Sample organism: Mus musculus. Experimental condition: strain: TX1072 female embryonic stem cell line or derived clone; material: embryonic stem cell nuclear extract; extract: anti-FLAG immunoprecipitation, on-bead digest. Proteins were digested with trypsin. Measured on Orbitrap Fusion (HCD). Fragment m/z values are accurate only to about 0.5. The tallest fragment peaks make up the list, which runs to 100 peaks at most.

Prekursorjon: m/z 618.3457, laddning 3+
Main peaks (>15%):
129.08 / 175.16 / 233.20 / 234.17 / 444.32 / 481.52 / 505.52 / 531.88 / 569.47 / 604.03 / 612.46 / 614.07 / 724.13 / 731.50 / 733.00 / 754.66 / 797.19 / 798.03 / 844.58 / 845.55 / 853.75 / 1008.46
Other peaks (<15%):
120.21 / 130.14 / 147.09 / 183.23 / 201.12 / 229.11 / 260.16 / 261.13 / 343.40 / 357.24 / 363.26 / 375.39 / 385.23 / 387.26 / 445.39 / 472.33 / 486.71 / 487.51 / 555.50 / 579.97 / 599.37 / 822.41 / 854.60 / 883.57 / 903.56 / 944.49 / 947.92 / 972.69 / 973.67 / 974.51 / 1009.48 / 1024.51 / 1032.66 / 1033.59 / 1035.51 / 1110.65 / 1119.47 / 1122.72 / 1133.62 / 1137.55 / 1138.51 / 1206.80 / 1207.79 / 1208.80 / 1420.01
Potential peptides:
1) EKVYKEMTQLKSQIK (confidence 45%)
2) anything else (confidence 55%)
Measured neutral mass: 1852.015 Da
Peak labels:
y1 147.09
y2 260.16
y7 844.58
b3 357.24
b4^2+ 261.13
b8^2+ 505.52
b9 1137.55
b9^2+ 569.47
b12^2+ 733.00
b13^2+ 797.19
b13^3+ 531.88
y1-H2O 129.08
y14-H2O^2+ or b14^2+ 853.75
precursor-H2O^3+ 612.46
y7 isotope 845.55
b9 isotope 1138.51